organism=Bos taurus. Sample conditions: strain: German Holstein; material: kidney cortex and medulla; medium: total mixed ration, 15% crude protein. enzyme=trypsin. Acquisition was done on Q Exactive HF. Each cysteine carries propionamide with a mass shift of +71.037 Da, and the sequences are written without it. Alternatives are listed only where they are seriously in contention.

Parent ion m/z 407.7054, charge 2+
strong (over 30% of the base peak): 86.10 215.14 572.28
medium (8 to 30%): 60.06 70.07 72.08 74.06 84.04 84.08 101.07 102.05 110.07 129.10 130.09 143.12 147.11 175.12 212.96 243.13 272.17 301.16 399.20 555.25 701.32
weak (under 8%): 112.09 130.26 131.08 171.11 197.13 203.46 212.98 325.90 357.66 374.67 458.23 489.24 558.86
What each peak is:
175.12: y1
272.17: y2
458.23: y4
572.28: y5
701.32: y6
243.13: b2
555.25: y5-17
215.14: a2
399.20: precursor-17^2
70.07: P immonium
84.04: E-18 immonium
86.10: L/I immonium
102.05: E immonium
112.09: R-17 immonium
Best hit: LENGEPR (0.99)
Modified residues: none
Precursor error: -2.2 ppm
Intensity explained: 64%
Bond coverage: 5 of 6
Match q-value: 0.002
From protein: Receptor-type tyrosine-protein phosphatase F (PTPRF, A7MBJ4)
Position in protein: 751-757
Protein's organism: Bos taurus
Precursor neutral mass: 813.396 Da
Residues whose order the peaks leave open: G4-E5